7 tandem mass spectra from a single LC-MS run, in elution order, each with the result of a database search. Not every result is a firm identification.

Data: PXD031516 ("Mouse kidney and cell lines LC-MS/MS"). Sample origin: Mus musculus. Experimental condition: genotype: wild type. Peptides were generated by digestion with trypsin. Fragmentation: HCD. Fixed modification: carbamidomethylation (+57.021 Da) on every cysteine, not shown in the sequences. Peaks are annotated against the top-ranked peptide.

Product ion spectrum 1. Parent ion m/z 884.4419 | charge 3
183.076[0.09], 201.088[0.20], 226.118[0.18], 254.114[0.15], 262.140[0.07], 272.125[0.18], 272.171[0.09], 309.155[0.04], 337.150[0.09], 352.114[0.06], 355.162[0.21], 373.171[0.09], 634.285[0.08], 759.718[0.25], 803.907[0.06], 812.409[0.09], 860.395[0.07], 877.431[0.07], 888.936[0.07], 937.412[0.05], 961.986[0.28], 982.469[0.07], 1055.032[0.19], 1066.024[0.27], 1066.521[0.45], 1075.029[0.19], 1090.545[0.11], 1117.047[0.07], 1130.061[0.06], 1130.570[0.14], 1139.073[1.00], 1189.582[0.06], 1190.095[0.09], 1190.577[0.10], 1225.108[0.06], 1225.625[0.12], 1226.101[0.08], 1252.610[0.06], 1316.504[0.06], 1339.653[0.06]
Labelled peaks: 262.140 is y2 +DK; 1339.653 is y14; 812.409 is y16++ +QR; 961.986 is y19++ +GLE; 1055.032 is y20++ +W; 1090.545 is y21++ +A; 1139.073 is y22++ +P; 1189.582 is y23++ +T; 1225.108 is y24++ +A; 201.088 is b2 +EA; 272.125 is b3 +A; 373.171 is b4 +T; 803.907 is b16++; 1130.061 is y22-H2O++; 1130.570 is y22-NH3++; 183.076 is b2-H2O; 254.114 is b3-H2O; 355.162 is b4-H2O; 226.118 is int(PGA)
Proposed peptides:
1) EAATPAWGLEQRPGAAERPEAGAADK with an M+2 precursor (confidence 90%)
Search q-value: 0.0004
Observed mass: 2650.304 Da (M+2 peak)

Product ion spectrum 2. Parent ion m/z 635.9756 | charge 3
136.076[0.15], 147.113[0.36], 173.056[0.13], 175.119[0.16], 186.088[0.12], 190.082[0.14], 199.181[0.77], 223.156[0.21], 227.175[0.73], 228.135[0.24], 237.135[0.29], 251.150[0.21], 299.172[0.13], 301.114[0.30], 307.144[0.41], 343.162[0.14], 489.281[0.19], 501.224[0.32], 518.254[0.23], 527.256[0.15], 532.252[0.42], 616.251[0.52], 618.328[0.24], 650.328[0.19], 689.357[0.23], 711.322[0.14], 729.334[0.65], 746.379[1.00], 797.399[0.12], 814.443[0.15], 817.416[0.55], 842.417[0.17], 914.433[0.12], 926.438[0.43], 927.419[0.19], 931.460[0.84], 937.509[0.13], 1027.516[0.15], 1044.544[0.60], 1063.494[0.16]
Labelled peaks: 147.113 is y1 +K; 307.144 is y2 +C; 501.224 is y4 +GH; 616.251 is y5 +N(deam); 729.334 is y6 +L; 842.417 is y7 +I; 173.056 is b2 +DG; 301.114 is b3 +Q; 650.328 is b6 +VHL; 797.399 is b7 +F; 926.438 is b8 +E; 1063.494 is b9 +H; 532.252 is b9++
Proposed peptides:
1) DGQVHLFEHILN(deam)GHCK with an M+1 precursor (confidence 90%)
Taxon: Mus musculus
Observed mass: 1904.905 Da (M+1 peak)

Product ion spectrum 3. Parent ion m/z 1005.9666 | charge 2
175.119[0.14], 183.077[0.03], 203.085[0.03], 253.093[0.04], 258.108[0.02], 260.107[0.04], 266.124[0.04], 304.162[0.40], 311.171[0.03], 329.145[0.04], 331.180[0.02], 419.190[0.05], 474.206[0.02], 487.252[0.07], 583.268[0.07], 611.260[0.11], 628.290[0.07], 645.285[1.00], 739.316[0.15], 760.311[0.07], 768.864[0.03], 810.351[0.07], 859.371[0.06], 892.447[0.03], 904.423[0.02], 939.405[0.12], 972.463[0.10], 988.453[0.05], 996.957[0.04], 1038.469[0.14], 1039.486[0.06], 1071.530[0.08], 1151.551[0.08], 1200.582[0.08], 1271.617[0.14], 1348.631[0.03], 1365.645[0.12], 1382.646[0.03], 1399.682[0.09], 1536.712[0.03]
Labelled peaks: 175.119 is y1 +R; 304.162 is y2 +E; 419.190 is y3 +D; 645.285 is y5 +PE; 760.311 is y6 +D; 859.371 is y7 +V; 972.463 is y8 +I; 1071.530 is y9 +V; 1200.582 is y10 +E; 1271.617 is y11 +A; 1399.682 is y12 +Q; 1536.712 is y13 +H; 768.864 is y13++; 904.423 is y16++ +GVD; 203.085 is b2 +MA; 260.107 is b3 +G; 474.206 is b5 +VD; 611.260 is b6 +H; 739.316 is b7 +Q; 810.351 is b8 +A; 939.405 is b9 +E; 1038.469 is b10 +V; 1151.551 is b11 +I; 1365.645 is b13 +VD; 1382.646 is y12-NH3; 1348.631 is b13-NH3; 583.268 is a6; 996.957 is precursor-NH3++; 253.093 is int(DH); 266.124 is int(HQ); 329.145 is int(QAE)
Proposed peptides:
1) MAGVDHQAEVIVDPEDER with an M+1 precursor (confidence 99%)
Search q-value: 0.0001
Taxon: Mus musculus
Observed mass: 2009.919 Da (M+1 peak)

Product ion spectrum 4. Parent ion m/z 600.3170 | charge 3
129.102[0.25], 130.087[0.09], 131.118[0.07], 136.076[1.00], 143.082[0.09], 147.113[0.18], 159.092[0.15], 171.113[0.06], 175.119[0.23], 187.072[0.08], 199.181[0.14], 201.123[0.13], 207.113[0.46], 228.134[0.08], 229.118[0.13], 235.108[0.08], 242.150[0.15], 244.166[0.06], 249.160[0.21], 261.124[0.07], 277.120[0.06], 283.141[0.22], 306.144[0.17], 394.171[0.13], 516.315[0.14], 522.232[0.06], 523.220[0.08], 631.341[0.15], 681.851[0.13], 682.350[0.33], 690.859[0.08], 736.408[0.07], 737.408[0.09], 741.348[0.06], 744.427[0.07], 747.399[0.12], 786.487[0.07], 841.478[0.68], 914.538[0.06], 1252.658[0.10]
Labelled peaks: 175.119 is y1 +R; 516.315 is y4 +EVL; 631.341 is y5 +D; 744.427 is y6 +L; 841.478 is y7 +P; 1252.658 is y11; 690.859 is y12++ +Q; 747.399 is y13++ +L; 143.082 is b2 +AA; 306.144 is b3 +Y; 681.851 is y12-H2O++; 682.350 is y12-NH3++; 201.123 is int(LD-CO); 207.113 is int(AY-CO); 229.118 is int(LD); 235.108 is int(AY); 242.150 is int(LQ); 283.141 is int(N(-nh3)GK); 136.076 is imm. Y
Proposed peptides:
1) AAYLQEN(-nh3)GKPLDEVLR (confidence 55%)
2) AAYLQ(-nh3)ENGKPLDEVLR (confidence 20%)
The peaks do not settle the modification site.
Observed mass: 1797.929 Da

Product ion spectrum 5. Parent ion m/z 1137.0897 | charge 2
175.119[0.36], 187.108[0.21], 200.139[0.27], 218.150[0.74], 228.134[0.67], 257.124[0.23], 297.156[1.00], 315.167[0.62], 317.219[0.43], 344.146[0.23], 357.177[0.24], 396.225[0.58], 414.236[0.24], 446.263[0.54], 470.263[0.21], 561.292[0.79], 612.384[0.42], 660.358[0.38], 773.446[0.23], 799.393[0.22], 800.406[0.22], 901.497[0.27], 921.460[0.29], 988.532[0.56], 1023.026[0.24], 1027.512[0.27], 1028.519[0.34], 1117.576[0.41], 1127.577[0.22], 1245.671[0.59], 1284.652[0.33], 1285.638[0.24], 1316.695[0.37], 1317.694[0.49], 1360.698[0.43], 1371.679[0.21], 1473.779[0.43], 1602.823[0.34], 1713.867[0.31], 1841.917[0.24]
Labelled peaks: 218.150 is y2 +AK; 317.219 is y3 +V; 446.263 is y4 +E; 561.292 is y5 +D; 660.358 is y6 +V; 773.446 is y7 +L; 901.497 is y9 +GA; 988.532 is y10 +S; 1117.576 is y11 +E; 1245.671 is y12 +K; 1360.698 is y13 +D; 1473.779 is y14 +L; 1602.823 is y15 +E; 1023.026 is y19++; 228.134 is b3 +GAV; 315.167 is b4 +S; 414.236 is b5 +V; 799.393 is b8 +QQE; 1027.512 is b10 +LD; 1284.652 is b12 +KE; 1371.679 is b13 +S; 1713.867 is y16-NH3; 1841.917 is y17-NH3; 921.460 is y17-NH3++; 297.156 is b4-H2O; 396.225 is b5-H2O; 200.139 is a3; 1127.577 is precursor-H2O++; 187.108 is int(VS); 257.124 is int(QQ); 344.146 is int(VDE); 1028.519 is b10 iso1
Proposed peptides:
1) GAVSVQQELDKESGALVDEVAK with an M+1 precursor (confidence 99%)
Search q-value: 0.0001
Taxon: Mus musculus
Observed mass: 2272.165 Da (M+1 peak)

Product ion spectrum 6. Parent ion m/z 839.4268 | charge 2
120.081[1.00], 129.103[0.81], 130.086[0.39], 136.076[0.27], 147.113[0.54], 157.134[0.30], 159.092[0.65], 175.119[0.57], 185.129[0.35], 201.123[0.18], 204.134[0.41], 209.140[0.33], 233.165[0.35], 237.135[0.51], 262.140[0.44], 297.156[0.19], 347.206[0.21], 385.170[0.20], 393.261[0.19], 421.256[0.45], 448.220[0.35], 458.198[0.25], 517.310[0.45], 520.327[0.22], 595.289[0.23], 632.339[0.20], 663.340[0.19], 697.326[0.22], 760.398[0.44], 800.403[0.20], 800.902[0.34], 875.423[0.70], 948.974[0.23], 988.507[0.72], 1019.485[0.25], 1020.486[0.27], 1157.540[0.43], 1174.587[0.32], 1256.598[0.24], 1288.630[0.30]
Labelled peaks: 147.113 is y1 +K; 262.140 is y2 +D; 448.220 is y3 +W; 595.289 is y4 +F; 1256.598 is y10; 697.326 is y11++ +H; 185.129 is b2 +AI; 421.256 is b4 +VH; 520.327 is b5 +V; 129.103 is y1-H2O; 130.086 is y1-NH3; 157.134 is a2; 393.261 is a4; 120.081 is imm. F; 159.092 is imm. W
Proposed peptides:
1) AIVHVQDFTAFWDK with an M+1 precursor (confidence 99%)
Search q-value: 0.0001
Taxon: Mus musculus
Observed mass: 1676.839 Da (M+1 peak)

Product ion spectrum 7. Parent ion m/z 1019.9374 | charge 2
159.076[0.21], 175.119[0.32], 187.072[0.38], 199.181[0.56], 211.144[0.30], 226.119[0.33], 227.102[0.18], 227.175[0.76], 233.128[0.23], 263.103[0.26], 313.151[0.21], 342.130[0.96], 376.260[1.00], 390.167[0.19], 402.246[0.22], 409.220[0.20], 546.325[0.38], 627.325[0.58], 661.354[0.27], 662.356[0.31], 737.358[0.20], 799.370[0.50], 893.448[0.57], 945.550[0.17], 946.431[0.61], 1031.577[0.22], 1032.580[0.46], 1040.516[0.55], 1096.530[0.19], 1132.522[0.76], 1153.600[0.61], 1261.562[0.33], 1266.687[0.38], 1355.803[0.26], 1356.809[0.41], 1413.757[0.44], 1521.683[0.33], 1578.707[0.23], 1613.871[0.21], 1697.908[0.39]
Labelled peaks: 175.119 is y1 +R; 409.220 is y3 +SF; 627.325 is y5 +FA; 799.370 is y7 +GD; 1132.522 is y9 +WF; 1261.562 is y10 +E; 1521.683 is y12 +PY; 1578.707 is y13 +G; 187.072 is b2 +DA; 159.076 is a2; 390.167 is int(PYE)
Proposed peptides:
1) DAADSGPYEWFGDFASFR with an M+1 precursor (confidence 99%)
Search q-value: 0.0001
Observed mass: 2037.860 Da (M+1 peak)